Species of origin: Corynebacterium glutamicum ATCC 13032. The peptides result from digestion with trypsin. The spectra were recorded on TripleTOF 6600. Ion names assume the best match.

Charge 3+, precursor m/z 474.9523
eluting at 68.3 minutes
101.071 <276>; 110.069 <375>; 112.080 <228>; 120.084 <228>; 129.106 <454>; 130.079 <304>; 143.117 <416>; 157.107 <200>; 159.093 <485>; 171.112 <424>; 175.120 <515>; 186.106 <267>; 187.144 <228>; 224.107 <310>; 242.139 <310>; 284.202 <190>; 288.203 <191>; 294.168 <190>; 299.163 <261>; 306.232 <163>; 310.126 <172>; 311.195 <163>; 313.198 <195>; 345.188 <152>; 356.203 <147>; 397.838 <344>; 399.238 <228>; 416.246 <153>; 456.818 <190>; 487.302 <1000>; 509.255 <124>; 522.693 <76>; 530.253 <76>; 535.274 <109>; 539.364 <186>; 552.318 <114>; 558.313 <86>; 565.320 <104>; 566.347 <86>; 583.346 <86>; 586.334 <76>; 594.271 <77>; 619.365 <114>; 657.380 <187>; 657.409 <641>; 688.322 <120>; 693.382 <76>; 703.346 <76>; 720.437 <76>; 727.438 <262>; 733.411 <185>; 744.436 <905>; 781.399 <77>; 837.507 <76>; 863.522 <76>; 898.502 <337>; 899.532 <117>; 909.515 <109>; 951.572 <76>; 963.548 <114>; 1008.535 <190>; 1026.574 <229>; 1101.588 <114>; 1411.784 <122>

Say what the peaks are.
175.120 [y1], 288.203 [y2], 487.302 [y4], 657.409 [y6], 744.436 [y7], 898.502 [y9], 1026.574 [y11], 171.112 [b2], 284.202 [b3], 399.238 [y3-17], 583.346 [y5-17], 143.117 [a2], 101.071 [imm. Q]

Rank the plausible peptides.
VAIIGAGPSGIAQLR
Match confidence: 0.99